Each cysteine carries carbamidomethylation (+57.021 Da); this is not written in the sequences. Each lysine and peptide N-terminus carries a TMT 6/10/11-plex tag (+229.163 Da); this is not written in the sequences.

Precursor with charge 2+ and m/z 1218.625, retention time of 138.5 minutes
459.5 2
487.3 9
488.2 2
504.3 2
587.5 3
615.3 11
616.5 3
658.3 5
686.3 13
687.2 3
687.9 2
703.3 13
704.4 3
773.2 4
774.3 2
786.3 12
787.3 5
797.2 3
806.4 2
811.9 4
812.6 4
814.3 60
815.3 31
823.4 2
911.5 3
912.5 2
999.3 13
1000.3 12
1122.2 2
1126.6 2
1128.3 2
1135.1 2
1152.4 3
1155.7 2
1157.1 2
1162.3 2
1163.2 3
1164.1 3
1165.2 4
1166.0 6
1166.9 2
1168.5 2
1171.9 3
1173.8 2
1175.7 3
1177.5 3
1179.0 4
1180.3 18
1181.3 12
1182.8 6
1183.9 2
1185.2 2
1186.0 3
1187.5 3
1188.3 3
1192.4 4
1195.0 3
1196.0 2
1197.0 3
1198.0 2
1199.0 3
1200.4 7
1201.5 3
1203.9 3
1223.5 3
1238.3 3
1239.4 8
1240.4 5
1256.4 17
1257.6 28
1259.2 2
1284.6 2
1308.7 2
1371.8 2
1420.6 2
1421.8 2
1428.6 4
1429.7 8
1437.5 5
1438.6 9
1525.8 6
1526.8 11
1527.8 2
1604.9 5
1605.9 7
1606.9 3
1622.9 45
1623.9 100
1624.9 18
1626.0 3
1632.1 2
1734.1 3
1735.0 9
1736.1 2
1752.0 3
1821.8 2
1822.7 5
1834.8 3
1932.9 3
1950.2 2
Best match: AGEQAQPPGDQEPEAVLAMLR 99%
Modified residues: only the fixed ones; Source protein: Integrator complex assembly factor BRAT1 (BRAT1, Q6PJG6); Order taken from the database: A1-E3, G9-D10, P13-E14, V16-R21
Annotated peaks: b3+ = 487.3, b3+ isotope = 488.2, b4+ = 615.3, a5+ = 658.3, b5+ = 686.3, b5+ isotope = 687.2, y7+ = 773.2, y7+ isotope = 774.3, a6+ = 786.3, b6-NH3+ = 797.2, y15++ = 811.9, b6+ = 814.3, b6+ isotope = 815.3, y9+ = 999.3, b10+ = 1180.3, b10+ isotope = 1181.3, y11+ = 1256.4, b11+ = 1308.7, b12-NH3+ = 1420.6, b12-NH3+ isotope = 1421.8, y13+ = 1428.6, b12+ = 1437.5, y14+ = 1525.8, y15+ = 1622.9, b15+ = 1735.0, b15+ isotope = 1736.1, y18-NH3+ = 1932.9

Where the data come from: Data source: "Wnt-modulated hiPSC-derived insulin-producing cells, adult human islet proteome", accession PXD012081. Organism(s): Homo sapiens. Sample details: run type: fraction series; material: hiPSC-derived pancreatic endocrine cells and adult pancreatic islets (mixed in TMT pool); extract: basic pH reversed-phase peptide fraction. The digest was prepared with trypsin. Fragmentation: CID; instrument: Orbitrap Fusion. Fragment masses are of low resolution, good to about 0.5 m/z.